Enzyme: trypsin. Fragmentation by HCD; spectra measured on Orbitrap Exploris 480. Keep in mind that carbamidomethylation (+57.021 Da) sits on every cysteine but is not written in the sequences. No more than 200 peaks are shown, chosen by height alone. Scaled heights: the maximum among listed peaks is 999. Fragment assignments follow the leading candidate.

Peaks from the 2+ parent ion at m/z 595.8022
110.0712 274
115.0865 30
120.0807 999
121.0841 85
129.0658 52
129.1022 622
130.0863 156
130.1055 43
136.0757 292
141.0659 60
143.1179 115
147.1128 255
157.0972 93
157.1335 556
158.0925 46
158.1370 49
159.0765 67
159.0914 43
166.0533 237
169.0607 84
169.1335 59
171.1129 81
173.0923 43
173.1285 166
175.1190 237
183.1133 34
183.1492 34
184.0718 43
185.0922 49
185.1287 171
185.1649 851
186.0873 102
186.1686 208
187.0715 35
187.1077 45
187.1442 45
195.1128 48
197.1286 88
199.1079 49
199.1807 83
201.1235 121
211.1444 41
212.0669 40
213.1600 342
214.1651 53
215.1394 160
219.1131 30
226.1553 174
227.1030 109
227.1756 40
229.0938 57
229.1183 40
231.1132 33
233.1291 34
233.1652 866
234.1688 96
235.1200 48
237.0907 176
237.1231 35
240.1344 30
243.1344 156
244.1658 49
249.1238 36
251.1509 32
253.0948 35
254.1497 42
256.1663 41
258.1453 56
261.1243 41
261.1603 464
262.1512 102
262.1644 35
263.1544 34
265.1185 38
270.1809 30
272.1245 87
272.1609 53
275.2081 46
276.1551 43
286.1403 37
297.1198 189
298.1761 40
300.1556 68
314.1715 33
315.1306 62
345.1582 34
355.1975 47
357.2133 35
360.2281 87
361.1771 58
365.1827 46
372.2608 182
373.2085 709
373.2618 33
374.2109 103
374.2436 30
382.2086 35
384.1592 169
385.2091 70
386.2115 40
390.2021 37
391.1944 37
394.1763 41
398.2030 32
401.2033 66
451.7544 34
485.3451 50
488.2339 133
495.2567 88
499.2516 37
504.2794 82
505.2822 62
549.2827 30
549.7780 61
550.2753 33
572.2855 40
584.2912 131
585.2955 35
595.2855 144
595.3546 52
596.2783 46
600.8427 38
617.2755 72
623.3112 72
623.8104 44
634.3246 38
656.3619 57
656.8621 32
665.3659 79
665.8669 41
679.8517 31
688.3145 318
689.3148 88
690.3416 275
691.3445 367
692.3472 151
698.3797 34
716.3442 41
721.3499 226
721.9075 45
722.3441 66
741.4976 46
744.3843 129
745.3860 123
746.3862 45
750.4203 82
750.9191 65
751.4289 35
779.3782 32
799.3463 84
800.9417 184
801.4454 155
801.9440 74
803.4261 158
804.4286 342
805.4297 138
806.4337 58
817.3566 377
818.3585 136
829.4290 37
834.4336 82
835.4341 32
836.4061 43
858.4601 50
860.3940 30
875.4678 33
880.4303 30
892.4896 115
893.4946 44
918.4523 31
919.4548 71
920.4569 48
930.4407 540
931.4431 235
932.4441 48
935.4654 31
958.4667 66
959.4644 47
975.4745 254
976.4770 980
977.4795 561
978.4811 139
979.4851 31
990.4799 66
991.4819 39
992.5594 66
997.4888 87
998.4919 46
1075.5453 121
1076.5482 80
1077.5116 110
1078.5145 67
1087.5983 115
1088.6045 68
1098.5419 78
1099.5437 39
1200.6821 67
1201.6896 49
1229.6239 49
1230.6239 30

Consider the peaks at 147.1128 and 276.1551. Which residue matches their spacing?
The difference is 129.0423, which corresponds to glutamate (E), residue mass 129.0426.

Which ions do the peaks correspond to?
120.08 → immonium F
121.08 → immonium F+i
129.10 → y1-H2O
130.09 → y1-NH3
130.11 → y1-H2O+i
147.11 → y1
233.17 → a2
234.17 → a2+i
258.15 → y2-H2O
261.16 → b2
262.16 → b2+i
276.16 → y2
314.17 → LEA internal
355.20 → y3-H2O
373.21 → y3
374.21 → y3+i
374.24 → b3
390.20 → FLE internal
488.23 → y4
617.28 → y5
688.31 → y6
689.31 → y6+i
799.35 → y7-H2O
817.36 → y7
818.36 → y7+i
930.44 → y8
931.44 → y8+i
932.44 → y8+2i
1077.51 → y9
1078.51 → y9+i

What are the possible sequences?
- LFLEAEDPEK: very high, 99%